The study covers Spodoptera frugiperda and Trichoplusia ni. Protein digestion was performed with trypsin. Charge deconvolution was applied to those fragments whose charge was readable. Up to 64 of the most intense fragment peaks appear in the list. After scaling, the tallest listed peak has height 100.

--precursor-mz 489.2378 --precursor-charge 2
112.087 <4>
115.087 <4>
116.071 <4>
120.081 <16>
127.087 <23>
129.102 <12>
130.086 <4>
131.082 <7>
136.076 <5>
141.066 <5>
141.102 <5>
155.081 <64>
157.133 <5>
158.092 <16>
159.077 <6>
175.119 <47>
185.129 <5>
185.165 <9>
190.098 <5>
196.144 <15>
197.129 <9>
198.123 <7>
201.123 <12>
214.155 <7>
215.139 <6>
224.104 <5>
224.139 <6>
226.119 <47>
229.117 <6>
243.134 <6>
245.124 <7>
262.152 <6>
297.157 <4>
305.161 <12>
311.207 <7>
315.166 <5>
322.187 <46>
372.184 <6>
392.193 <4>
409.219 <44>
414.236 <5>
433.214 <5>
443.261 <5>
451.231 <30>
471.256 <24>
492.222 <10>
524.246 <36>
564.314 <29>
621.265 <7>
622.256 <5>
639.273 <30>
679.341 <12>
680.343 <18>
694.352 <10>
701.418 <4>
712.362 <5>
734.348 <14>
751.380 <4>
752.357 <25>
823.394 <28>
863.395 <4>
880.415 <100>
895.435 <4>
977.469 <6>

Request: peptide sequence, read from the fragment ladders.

From precursor m/z 489.2378 and charge 2+, the neutral mass comes to 976.461 Da.

Start at 19.018 (water plus a proton) and follow the y series from the C-terminus:
y1 175.119: +156.101 = R
y2 262.152: +87.033 = S
y3 409.219: +147.067 = F
y4 524.246: +115.027 = D
y5 639.273: +115.027 = D
y6 752.357: +113.084 = L/I
y7 823.394: +71.037 = A
y8 880.415: +57.021 = G
Subtract the last y ion from the whole peptide (MH+): 97.05 = P

b series (read from the N-terminus; start 1.007, a proton):
b2 155.081: +154.074 = possibly G + P
b3 226.119: +71.038 = A

The peptide PGALDDFSR is the match, with a theoretical mass of 976.461 Da. Caveat: nothing in these steps tells L from I.

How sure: 99%
Peak annotations: 112.087 -> Imm-R-NH3; 120.081 -> Imm-F; 127.087 -> a2; 155.081 -> b2; 157.133 -> internal-AL-CO; 158.092 -> y1-NH3; 175.119 -> y1; 185.129 -> internal-AL; 198.123 -> a3; 201.123 -> internal-LD-CO; 226.119 -> b3; 229.117 -> internal-LD; 245.124 -> y2-NH3; 262.152 -> y2; 392.193 -> y3-NH3; 409.219 -> y3; 524.246 -> y4; 621.265 -> y5-H2O; 639.273 -> y5; 734.348 -> y6-H2O; 752.357 -> y6; 823.394 -> y7; 863.395 -> y8-NH3; 880.415 -> y8; 977.469 -> parent